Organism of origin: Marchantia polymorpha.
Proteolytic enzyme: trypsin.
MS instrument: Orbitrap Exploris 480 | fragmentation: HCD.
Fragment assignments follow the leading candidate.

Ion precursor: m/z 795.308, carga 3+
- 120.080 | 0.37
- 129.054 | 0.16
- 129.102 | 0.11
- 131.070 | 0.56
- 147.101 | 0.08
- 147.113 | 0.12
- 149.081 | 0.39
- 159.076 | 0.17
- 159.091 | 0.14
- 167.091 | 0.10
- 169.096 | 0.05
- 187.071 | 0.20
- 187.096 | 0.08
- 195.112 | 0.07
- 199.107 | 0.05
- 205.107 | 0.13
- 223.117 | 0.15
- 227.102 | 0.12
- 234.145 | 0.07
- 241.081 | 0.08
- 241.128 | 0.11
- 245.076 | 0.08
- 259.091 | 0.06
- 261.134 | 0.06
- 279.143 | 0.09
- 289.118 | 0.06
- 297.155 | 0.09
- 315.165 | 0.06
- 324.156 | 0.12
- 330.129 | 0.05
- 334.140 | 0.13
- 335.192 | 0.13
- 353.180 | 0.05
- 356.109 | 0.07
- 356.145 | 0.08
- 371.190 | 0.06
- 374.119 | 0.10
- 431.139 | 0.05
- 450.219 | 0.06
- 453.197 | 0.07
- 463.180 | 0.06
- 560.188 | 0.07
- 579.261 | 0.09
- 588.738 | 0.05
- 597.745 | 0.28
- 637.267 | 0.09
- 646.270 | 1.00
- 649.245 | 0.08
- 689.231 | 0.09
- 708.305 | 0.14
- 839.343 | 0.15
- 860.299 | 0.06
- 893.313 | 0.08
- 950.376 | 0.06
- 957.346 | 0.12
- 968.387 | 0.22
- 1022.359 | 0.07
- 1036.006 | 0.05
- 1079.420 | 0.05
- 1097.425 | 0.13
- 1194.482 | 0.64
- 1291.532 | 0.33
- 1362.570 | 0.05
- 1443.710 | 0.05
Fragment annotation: {"120.080": "immonium F", "129.102": "y1-H2O", "147.113": "y1", "159.076": "a2", "169.096": "internal AP", "187.071": "b2", "195.112": "internal PP", "199.107": "internal PE-CO", "227.102": "internal PE", "234.145": "y2", "241.081": "internal EE-H2O", "245.076": "internal ED", "259.091": "internal EE", "324.156": "internal PPE", "330.129": "internal EEA", "334.140": "b3", "335.192": "y3", "356.109": "internal EED-H2O", "356.145": "internal PEE", "374.119": "internal EED", "431.139": "internal GEED", "450.219": "y4", "453.197": "internal PPEE", "463.180": "internal FGEE", "579.261": "y5", "588.738": "y10-H2O^2", "597.745": "y10^2", "637.267": "y11-H2O^2", "646.270": "y11^2", "649.245": "b6", "708.305": "y6", "839.343": "y7", "893.313": "b8", "950.376": "y8-H2O", "968.387": "y8", "1022.359": "b9", "1079.420": "y9-H2O", "1097.425": "y9", "1194.482": "y10", "1291.532": "y11", "1362.570": "y12"}
Likeliest peptide: DAFGEEDEEAPPEEMEEDTSK
Conf.: 99%
PTMs: none; Elemental formula: C97H142N22O46S; Monoisotopic mass: 2382.9169 Da; Intensity explained: 68%; Backbone bonds with an ion: 16 of 20; Protein match: SART-1 family protein DOT2 (AXG93_4776s1070, A0A176VUA6); Species: Marchantia polymorpha; Order not fixed by the main ion series: D1-A2, G4-E6, D7-E8